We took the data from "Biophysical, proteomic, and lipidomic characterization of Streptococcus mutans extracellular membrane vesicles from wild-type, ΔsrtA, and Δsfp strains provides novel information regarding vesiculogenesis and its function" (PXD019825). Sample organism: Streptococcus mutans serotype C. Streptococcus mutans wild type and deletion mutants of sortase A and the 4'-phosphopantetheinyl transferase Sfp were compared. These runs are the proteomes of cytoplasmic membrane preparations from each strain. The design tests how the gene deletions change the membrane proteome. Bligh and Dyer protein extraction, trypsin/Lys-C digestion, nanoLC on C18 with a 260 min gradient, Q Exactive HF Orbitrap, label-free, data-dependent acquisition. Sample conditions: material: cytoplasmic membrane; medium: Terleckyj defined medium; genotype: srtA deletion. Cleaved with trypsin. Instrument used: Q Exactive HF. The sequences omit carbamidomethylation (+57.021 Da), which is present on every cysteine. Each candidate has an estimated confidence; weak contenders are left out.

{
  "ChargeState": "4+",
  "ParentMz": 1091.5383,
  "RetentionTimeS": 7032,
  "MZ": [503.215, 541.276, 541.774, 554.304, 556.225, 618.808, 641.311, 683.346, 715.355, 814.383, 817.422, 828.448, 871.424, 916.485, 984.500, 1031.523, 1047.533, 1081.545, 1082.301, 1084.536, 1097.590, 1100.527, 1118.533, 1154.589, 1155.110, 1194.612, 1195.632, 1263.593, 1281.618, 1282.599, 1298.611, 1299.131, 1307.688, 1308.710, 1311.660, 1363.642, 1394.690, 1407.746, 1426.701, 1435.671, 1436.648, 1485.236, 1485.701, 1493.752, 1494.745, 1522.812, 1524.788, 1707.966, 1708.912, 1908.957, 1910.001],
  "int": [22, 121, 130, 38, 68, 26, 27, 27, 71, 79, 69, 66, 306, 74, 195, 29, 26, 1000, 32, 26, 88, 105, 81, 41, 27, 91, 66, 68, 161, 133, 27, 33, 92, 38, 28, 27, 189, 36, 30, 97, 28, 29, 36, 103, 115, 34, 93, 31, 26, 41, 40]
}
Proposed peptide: none found